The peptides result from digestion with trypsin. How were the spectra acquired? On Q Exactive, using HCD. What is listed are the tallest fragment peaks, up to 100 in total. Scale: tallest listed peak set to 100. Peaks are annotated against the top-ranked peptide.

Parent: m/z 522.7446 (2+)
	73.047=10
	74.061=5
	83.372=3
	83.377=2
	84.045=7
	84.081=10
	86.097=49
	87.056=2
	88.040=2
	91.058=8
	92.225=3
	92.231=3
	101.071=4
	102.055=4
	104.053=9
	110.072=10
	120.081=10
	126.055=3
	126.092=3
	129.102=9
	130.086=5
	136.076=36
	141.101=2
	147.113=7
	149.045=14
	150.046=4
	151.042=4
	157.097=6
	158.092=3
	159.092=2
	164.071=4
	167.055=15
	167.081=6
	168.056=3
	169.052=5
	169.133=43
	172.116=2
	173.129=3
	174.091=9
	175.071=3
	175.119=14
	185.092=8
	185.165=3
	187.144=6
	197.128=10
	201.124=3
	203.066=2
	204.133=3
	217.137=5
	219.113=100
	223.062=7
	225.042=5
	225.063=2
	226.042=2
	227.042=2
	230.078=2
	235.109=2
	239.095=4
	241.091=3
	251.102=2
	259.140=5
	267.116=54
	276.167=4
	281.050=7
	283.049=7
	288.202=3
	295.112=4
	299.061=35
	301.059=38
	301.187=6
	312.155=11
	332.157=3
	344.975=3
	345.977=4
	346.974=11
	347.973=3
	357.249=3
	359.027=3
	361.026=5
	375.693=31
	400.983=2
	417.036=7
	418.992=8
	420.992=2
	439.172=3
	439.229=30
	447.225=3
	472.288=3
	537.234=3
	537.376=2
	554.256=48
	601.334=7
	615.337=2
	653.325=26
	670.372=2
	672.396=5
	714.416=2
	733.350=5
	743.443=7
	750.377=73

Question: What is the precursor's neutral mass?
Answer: 1043.475 Da = 2 × (m/z − 1.00728).

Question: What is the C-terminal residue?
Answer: Arginine (R)

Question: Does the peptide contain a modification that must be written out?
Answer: No, there is none to report.

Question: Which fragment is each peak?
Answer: 175.119 is y1, 276.167 is y2, 439.229 is y3, 554.256 is y4, 653.325 is y5, 750.377 is y6, 375.693 is y6^2+, 295.112 is b2, 158.092 is y1-NH3, 259.140 is y2-NH3, 537.234 is y4-NH3, 733.350 is y6-NH3, 267.116 is a2, 312.155 is int(PVD), 74.061 is Imm-T, 88.040 is Imm-D, 104.053 is Imm-M, 136.076 is Imm-Y

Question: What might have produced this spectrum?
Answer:
* YMPVDYTR | secure